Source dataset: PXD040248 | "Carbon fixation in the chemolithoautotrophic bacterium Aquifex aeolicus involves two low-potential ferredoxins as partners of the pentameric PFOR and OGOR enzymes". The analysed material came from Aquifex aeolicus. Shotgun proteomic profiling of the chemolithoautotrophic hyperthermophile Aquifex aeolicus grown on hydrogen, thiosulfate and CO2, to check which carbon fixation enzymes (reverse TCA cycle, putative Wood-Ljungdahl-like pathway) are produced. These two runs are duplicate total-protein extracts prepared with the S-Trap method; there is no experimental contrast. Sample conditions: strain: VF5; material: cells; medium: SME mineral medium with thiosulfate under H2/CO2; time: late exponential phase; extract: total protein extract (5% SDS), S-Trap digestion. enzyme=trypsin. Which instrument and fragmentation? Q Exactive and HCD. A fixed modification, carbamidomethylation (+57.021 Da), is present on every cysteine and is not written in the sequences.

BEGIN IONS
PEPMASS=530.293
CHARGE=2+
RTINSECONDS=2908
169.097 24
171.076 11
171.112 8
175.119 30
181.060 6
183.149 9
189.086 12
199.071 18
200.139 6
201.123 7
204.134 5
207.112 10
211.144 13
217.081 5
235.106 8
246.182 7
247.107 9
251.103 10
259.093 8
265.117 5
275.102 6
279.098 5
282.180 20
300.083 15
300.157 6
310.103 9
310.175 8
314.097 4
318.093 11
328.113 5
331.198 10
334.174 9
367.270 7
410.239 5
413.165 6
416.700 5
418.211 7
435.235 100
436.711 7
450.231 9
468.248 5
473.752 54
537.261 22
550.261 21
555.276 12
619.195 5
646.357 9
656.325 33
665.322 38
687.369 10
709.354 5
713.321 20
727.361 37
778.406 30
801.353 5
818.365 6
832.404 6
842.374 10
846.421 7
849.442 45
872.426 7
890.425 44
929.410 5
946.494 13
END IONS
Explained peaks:
175.119 y1
183.149 a2
211.144 b2
282.180 b3
410.239 PAIQ internal
450.231 y4
473.752 y9^2+
537.261 y5
665.322 y6
778.406 y7
849.442 y8
946.494 y9
Match: LPAIQSSTSR
Confidence in the match: firm, 99%
Other possibilities: none in contention
Molecular formula: C44H78N14O16
Intensity explained: 31%
From protein: M23ase beta-sheet core domain-containing protein (aq_1743, O67629)
Position in protein: 416-425
Taxon: Aquifex aeolicus
Stretches of unproven order: S7-S9